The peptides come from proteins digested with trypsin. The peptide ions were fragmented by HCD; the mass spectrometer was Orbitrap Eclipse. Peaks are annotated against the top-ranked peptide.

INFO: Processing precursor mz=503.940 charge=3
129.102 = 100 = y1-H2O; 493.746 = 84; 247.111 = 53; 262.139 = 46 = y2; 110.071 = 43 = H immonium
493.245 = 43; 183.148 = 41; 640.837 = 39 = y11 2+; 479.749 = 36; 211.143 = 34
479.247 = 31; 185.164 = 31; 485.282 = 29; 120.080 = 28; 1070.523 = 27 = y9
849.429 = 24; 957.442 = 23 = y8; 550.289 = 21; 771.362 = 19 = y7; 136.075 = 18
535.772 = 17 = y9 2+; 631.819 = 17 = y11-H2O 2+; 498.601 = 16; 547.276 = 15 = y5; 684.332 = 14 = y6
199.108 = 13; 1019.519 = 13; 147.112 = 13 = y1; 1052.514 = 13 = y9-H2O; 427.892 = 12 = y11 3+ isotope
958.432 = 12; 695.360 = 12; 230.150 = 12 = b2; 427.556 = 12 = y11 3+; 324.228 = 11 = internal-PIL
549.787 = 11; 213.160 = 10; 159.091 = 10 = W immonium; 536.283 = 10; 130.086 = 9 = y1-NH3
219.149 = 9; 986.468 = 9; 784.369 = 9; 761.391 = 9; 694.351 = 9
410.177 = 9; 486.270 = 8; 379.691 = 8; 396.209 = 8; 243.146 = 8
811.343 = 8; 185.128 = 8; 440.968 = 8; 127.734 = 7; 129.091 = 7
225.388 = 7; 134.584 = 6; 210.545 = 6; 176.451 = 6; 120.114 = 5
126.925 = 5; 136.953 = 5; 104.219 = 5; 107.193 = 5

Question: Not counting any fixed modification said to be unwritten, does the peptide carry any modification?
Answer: The answer is no.

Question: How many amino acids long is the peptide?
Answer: 13 amino acid residues.

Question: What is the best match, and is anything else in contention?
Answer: KTPILWSHGIDDK (0.99)